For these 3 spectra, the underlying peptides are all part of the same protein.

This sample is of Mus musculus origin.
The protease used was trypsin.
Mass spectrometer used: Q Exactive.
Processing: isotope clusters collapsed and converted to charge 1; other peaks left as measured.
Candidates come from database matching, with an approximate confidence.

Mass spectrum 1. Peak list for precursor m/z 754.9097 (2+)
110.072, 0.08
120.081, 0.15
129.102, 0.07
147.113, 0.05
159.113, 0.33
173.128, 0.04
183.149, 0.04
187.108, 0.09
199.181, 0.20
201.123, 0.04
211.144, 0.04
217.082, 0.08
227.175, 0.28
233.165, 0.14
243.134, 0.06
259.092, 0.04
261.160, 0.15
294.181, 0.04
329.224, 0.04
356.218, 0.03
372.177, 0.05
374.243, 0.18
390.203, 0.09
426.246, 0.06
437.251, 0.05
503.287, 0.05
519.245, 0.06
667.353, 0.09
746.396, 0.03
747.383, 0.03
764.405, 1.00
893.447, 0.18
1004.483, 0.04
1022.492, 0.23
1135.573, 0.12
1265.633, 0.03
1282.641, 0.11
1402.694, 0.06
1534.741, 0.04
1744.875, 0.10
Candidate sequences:
#1 LIFLEEPPGSPGPR (prob. 0.99)
Peak assignments: immonium F (120.081), a(2) (199.181), b(2) (227.175), internal IF-CO (233.165), internal LE (243.134), internal EE (259.092), internal IF (261.160), internal LEE (372.177), b(3) (374.243), internal FLE (390.203), y(4) (426.246), internal IFLE (503.287), internal FLEE (519.245), y(7) (667.353), parent-NH3++ (746.396), y(8)-NH3 (747.383), y(8) (764.405), y(9) (893.447), y(10)-H2O (1004.483), y(10) (1022.492), y(11) (1135.573), y(12) (1282.641)

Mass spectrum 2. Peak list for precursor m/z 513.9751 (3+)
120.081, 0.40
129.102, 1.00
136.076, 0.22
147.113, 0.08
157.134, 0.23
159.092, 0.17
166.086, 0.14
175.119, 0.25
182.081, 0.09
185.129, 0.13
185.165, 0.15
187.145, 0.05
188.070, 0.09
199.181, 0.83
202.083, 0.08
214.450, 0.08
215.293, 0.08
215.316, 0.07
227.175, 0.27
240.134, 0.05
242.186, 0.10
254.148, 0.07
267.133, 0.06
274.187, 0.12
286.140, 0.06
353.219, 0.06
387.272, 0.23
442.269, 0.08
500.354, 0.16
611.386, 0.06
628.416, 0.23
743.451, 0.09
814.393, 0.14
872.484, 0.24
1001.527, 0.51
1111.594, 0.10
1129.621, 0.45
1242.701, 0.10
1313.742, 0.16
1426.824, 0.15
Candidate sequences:
#1 LLALKEEDQLLVR (prob. 0.99)
Peak assignments: internal LA-CO (157.134), y(1) (175.119), internal LA (185.129), a(2) (199.181), b(2) (227.175), internal LK (242.186), y(2) (274.187), y(3) (387.272), internal ALKE (442.269), y(4) (500.354), y(5)-NH3 (611.386), y(5) (628.416), y(7) (872.484), y(8) (1001.527), y(9) (1129.621), y(10) (1242.701), y(11) (1313.742), y(12) (1426.824)

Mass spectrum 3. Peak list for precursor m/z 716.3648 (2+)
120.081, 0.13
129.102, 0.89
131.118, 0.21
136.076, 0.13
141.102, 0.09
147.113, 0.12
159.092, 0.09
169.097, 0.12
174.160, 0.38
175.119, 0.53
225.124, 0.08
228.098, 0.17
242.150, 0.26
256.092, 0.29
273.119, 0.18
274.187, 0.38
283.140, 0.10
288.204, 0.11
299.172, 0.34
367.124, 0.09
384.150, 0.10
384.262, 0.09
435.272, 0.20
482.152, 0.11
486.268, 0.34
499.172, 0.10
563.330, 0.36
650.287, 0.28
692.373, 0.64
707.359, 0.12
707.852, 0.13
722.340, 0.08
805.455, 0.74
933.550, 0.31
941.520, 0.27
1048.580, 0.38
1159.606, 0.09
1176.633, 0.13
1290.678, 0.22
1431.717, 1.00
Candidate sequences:
#1 (+26)-DNQDKLEQFIR (prob. 0.85)
Peak assignments: immonium F (120.081), y(1) (175.119), a(2) (228.098), b(2) (256.092), y(2) (288.204), b(3)-NH3 (367.124), b(3) (384.150), y(3) (435.272), b(4)-NH3 (482.152), b(4) (499.172), y(4) (563.330), y(5) (692.373), parent-H2O++ (707.359), parent-NH3++ (707.852), b(6)-H2O (722.340), y(6) (805.455), y(7) (933.550), y(8) (1048.580), y(9)-NH3 (1159.606), y(9) (1176.633), y(10) (1290.678), parent (1431.717)

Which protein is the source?
Glycerol-3-phosphate acyltransferase 2, mitochondrial (Gpat2, Q14DK4).

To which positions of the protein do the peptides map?
LIFLEEPPGSPGPR (286-299), LLALKEEDQLLVR (432-444), DNQDKLEQFIR (786-796).

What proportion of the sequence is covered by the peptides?
covered=38; length=801 residues; coverage=5%